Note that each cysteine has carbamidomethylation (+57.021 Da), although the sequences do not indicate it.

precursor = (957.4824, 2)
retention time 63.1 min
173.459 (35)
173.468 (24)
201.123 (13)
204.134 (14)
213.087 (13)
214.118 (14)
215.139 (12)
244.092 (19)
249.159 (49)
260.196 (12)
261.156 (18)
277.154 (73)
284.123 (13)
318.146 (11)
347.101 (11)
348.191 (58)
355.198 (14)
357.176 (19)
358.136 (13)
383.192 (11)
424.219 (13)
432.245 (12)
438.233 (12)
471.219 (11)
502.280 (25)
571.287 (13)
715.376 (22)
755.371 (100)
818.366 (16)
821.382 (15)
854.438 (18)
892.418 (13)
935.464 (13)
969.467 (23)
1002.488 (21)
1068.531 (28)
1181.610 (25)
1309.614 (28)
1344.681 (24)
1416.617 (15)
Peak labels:
438.233 y4
755.371 y7
854.438 y8
969.467 y9
1068.531 y10
1181.610 y11
1344.681 y12
214.118 b2
201.123 y2-NH3
318.146 int. PGY
357.176 int. NEL
358.136 int. NNE
471.219 int. NNEL
Interpretation: VNNELYLVDVPGYGYAK
Chance of being right: 0.99
Alternatives: nothing close
Formula: C89H132N20O27 | Calculated mass: 1912.9571 Da | Explained intensity: 35% | Cleavages seen: 8 of 16 | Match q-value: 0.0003 | Precursor neutral mass: 1912.950 Da | Residues whose order the peaks leave open: V1-N2, N3-L5, P11-Y13, G14-K17

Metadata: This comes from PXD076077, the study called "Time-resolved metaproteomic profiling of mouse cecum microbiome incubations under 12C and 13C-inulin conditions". Mouse cecal microbial communities were incubated anaerobically in diluted medium with inulin, either unlabeled or uniformly 13C-labeled, to trace substrate assimilation into proteins by proteomic stable isotope probing. Samples were taken over a 24-hour time course (0–24 h) with biological replicates and analysed by label-free metaproteomics. Protease for the digest: trypsin. Which instrument and fragmentation? Orbitrap Fusion and HCD.